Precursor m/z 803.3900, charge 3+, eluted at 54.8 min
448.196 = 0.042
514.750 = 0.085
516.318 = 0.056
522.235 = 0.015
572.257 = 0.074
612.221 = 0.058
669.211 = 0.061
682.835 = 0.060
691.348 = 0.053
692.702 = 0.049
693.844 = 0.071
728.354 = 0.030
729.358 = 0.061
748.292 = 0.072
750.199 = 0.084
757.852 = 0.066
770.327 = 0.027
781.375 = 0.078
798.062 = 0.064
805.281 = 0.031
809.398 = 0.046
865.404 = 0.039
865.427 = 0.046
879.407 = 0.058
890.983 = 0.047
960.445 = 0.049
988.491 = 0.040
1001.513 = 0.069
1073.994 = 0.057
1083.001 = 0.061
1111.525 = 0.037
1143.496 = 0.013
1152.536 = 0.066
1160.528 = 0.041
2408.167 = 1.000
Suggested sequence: KVNFYEIENKDYHSFYSPK (90%)
Explained intensity: 56% | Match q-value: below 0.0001 | Organism: Flavobacterium johnsoniae | Neutral mass: 2407.148 Da
What each peak is:
514.750 → y8(2+)
572.257 → y9(2+)
728.354 → y6
757.852 → y12(2+)
781.375 → b6
865.427 → y7
960.445 → y15(2+)
1073.994 → b17-H2O(2+)
1083.001 → b17(2+)
1143.496 → y9
2408.167 → parent

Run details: Organism(s): Flavobacterium johnsoniae. The proteins had been digested by trypsin. Recorded on timsTOF Pro.